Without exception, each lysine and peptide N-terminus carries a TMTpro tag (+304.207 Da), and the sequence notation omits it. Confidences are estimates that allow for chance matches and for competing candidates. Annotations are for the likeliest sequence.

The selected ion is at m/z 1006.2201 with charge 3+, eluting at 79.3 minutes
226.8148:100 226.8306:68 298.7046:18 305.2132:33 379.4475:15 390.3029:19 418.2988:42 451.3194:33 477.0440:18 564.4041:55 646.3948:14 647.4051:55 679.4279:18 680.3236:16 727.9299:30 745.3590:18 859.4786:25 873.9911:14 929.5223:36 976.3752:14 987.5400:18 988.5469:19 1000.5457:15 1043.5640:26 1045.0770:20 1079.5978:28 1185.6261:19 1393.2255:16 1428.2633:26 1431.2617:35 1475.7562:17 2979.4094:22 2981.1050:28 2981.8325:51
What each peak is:
y1: 451.32
y2: 564.40
y3: 679.43
y5: 929.52
y6: 1043.56
y10: 1475.76
y13^2: 1079.60
y15^2: 1185.63
b1: 418.30
b3: 647.41
b5: 859.48
b6^2: 646.39
b7^2: 727.93
b12^2: 987.54
a1: 390.30
parent-NH3^3: 1000.55
cleaved tag: 305.21
Match: ITQPDKYSGFLN[+0.9840]NYSDLK 85%
Mods: deamidation on N12
Explained intensity: 49%
Neutral mass: 3015.638 Da
Residues the ladder does not order: T2-Q3, P4-D5, G9-N12, Y14-S15

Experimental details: Protease used: trypsin. Recorded on Orbitrap Fusion Lumos.